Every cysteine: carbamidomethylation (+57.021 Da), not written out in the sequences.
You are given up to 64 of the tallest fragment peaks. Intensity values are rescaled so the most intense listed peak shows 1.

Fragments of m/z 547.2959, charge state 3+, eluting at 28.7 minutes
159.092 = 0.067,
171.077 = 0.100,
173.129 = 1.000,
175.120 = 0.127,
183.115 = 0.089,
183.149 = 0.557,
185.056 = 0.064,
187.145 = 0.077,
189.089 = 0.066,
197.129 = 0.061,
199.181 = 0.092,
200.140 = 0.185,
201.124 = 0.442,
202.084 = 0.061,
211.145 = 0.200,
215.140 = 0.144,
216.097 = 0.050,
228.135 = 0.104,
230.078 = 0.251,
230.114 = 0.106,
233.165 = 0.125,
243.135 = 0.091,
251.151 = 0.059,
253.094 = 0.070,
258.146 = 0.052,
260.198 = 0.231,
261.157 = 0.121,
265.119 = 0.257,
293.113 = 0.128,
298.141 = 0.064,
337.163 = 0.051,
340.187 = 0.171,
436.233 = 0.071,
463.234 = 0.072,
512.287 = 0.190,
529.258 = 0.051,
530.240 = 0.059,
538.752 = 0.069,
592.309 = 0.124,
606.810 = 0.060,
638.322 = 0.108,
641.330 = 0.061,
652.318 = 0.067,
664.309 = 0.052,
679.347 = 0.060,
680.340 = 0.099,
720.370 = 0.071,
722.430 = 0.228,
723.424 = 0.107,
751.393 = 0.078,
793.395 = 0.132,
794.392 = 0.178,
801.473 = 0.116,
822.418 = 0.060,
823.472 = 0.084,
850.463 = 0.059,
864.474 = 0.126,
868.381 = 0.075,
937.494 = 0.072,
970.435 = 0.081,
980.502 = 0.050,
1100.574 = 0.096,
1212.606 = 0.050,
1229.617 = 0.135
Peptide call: SIPIEYNTPIHDIK (confidence 99%)
Modifications: none; Calculated monoisotopic mass: 1638.8617 Da; Error: +2.5 ppm; Intensity explained: 36%; Backbone bonds with an ion: 8 of 13; Cleavage: one end was not made by the enzyme
Peak identities: 173.129 a2, 201.124 b2, 260.198 y2, 722.430 y6, 512.287 y4, 340.187 int(PIE), 1229.617 y10, 1100.574 y9, 183.115 b2-H2O, 823.472 y7, 937.494 y8, 463.234 int(PIHD), 720.370 y12++, 606.810 y10-NH3++, 1212.606 y10-NH3

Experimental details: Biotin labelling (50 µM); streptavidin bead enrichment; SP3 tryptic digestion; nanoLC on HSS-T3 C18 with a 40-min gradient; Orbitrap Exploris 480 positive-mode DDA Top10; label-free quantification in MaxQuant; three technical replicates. Proteolysis: trypsin. Tandem mass spectra were obtained by HCD.